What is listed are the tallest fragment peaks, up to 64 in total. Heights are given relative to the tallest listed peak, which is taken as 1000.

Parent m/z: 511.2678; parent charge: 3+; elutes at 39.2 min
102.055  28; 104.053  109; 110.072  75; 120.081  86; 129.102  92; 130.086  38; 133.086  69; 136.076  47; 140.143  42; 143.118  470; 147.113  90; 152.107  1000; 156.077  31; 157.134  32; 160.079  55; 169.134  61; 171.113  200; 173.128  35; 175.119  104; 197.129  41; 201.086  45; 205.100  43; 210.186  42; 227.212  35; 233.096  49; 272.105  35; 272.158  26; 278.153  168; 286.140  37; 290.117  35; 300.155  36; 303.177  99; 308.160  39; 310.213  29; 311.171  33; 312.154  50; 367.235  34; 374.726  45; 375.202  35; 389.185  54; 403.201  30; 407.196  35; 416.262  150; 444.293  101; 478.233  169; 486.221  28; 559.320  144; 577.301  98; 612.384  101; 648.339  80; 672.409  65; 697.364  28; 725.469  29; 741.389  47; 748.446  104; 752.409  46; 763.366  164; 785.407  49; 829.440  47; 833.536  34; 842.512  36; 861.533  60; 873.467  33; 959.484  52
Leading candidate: AVMTGLK[+68.0262]DAVAEMK
Assignment confidence: 99%
Modifications: crotonylation on K7; Calculated monoisotopic mass: 1530.7786 Da; Error: +1.9 ppm; Neutral mass: 1530.782 Da; Residues the ladder does not order: A1-V2, M3-T4, G5-L6
Fragment matches: y1 at 147.113, y2 at 278.153, y3 at 407.196, y4 at 478.233, y5 at 577.301, y6 at 648.339, y7 at 763.366, y8 at 959.484, b2 at 171.113, b4 at 403.201, y1-H2O at 129.102, y1-NH3 at 130.086, y3-H2O at 389.185, b7-NH3 at 752.409, a2 at 143.118, internal-MTG-H2O at 272.105, internal-TGL at 272.158, internal-DAV at 286.140, internal-MTG at 290.117, internal-VAE at 300.155, internal-GLK[+68.0262] at 367.235, E immonium at 102.055, M immonium at 104.053

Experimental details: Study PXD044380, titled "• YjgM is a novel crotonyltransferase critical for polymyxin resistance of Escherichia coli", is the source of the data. Sample source (organism): Escherichia coli. Digestion: trypsin. Acquired on Q Exactive with HCD.